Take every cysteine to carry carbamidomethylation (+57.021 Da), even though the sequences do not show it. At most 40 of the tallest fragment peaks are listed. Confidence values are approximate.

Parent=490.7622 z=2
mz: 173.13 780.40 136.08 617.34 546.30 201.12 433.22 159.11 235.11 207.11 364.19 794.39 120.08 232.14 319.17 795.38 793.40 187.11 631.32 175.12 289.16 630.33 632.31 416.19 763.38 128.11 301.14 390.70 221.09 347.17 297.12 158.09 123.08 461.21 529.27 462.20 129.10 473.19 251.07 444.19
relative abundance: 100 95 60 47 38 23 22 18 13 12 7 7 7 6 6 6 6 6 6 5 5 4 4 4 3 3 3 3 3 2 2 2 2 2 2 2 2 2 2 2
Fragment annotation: {"imm Y": 136.08, "y1-NH3": 158.09, "a2": 173.13, "y1": 175.12, "b2": 201.12, "int YA-CO": 207.11, "y2": 232.14, "int YA": 235.11, "y3": 319.17, "b3": 364.19, "y7^2+": 390.70, "y4-NH3": 416.19, "y4": 433.22, "y5-NH3": 529.27, "y5": 546.30, "y6": 617.34, "y7": 780.40}
Top hit: SIYAINSGR (confidence 0.99)
Formula: C42H69N13O14; Intensity explained: 82%; Bonds covered: 7 of 8; Protein's organism: Aspergillus oryzae; Neutral mass: 979.510 Da

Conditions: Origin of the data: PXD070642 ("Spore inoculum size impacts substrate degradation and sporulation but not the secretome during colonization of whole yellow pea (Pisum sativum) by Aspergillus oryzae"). Species listed for the study: Lathyrus oleraceus and Aspergillus oryzae RIB40. Sample details: material: aqueous extract of colonized pea; time: 7 days; medium: whole yellow pea (solid-state fermentation). The proteins were cleaved with trypsin. Measured on Orbitrap Exploris 480.